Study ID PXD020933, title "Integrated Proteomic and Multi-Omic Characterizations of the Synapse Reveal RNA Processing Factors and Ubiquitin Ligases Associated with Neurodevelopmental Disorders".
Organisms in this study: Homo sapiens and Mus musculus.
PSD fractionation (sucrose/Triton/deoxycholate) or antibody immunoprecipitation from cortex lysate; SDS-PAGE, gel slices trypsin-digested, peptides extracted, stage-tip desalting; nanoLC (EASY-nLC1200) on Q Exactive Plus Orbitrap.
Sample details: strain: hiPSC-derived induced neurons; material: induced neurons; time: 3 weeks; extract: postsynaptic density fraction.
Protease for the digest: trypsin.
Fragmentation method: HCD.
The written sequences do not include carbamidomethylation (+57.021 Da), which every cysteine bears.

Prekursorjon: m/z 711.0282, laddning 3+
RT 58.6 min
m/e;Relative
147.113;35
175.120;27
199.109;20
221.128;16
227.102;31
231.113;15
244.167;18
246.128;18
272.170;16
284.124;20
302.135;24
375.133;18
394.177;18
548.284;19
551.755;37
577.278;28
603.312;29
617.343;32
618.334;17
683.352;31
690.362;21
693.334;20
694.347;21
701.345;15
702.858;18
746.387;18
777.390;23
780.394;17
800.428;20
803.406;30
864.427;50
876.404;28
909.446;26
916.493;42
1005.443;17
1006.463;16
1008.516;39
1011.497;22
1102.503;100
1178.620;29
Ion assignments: y_1 = 175.120, int. PEG = 284.124, y_10(2+) = 551.755, y_5 = 603.312, b_8 = 803.406, y_8 = 876.404, b_9 = 916.493, y_9 = 1005.443, y_10 = 1102.503
ID: AVGKDNFALIPEGTN[Deamidated]GIEER
How sure: 85%
Theoretical neutral mass: 2130.0593 Da
Explained intensity: 32%
Bond coverage: 7 of 19
Order taken from the database: A1-A8, G13-N15, G16-E19